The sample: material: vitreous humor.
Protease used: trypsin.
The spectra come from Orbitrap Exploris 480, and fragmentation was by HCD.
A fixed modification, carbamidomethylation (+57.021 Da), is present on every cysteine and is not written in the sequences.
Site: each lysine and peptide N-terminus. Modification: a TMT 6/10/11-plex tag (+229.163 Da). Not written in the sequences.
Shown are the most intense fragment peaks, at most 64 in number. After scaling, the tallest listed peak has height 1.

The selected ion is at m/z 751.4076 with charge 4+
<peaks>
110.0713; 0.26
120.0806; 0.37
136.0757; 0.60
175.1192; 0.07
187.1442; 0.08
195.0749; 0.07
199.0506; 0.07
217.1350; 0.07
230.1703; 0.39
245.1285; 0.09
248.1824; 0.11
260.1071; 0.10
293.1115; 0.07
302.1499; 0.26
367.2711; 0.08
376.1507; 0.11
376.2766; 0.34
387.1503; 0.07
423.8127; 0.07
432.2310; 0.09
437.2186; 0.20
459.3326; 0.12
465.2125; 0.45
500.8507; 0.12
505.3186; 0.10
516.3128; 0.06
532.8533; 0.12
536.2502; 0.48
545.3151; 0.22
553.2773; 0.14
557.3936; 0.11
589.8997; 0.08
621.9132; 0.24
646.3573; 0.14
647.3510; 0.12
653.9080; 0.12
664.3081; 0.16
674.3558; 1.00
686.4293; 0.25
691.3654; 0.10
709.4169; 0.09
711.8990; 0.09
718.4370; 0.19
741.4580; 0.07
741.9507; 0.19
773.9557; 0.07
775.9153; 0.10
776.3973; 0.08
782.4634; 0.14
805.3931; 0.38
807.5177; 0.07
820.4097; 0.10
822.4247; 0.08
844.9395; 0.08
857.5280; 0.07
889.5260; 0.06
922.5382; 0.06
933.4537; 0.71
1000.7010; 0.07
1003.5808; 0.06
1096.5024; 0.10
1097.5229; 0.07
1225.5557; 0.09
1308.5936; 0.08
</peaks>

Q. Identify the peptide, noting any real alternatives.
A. SDLEMQYETLQEELM(ox)ALKK (confident)

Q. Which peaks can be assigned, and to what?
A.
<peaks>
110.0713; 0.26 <?>
120.0806; 0.37 <?>
136.0757; 0.60 <Imm-Y>
175.1192; 0.07 <?>
187.1442; 0.08 <?>
195.0749; 0.07 <?>
199.0506; 0.07 <?>
217.1350; 0.07 <?>
230.1703; 0.39 <intact tag>
245.1285; 0.09 <?>
248.1824; 0.11 <?>
260.1071; 0.10 <internal MQ>
293.1115; 0.07 <internal YE>
302.1499; 0.26 <?>
367.2711; 0.08 <y2(2+)>
376.1507; 0.11 <?>
376.2766; 0.34 <y1>
387.1503; 0.07 <internal QEE>
423.8127; 0.07 <y3(2+)>
432.2310; 0.09 <b2>
437.2186; 0.20 <?>
459.3326; 0.12 <y4(2+)>
465.2125; 0.45 <?>
500.8507; 0.12 <y5-64(2+)>
505.3186; 0.10 <?>
516.3128; 0.06 <?>
532.8533; 0.12 <y5(2+)>
536.2502; 0.48 <?>
545.3151; 0.22 <b3>
553.2773; 0.14 <?>
557.3936; 0.11 <?>
589.8997; 0.08 <?>
621.9132; 0.24 <y7-64(2+)>
646.3573; 0.14 <a4>
647.3510; 0.12 <?>
653.9080; 0.12 <y7(2+)>
664.3081; 0.16 <?>
674.3558; 1.00 <b4>
686.4293; 0.25 <?>
691.3654; 0.10 <?>
709.4169; 0.09 <y8-18(2+)>
711.8990; 0.09 <?>
718.4370; 0.19 <y8(2+)>
741.4580; 0.07 <?>
741.9507; 0.19 <?>
773.9557; 0.07 <y9-17(2+)>
775.9153; 0.10 <?>
776.3973; 0.08 <?>
782.4634; 0.14 <y9(2+)>
805.3931; 0.38 <b5>
807.5177; 0.07 <?>
820.4097; 0.10 <?>
822.4247; 0.08 <?>
844.9395; 0.08 <?>
857.5280; 0.07 <y11-64(2+)>
889.5260; 0.06 <y11(2+)>
922.5382; 0.06 <?>
933.4537; 0.71 <b6>
1000.7010; 0.07 <?>
1003.5808; 0.06 <?>
1096.5024; 0.10 <b7>
1097.5229; 0.07 <?>
1225.5557; 0.09 <b8>
1308.5936; 0.08 <b9-18>
</peaks>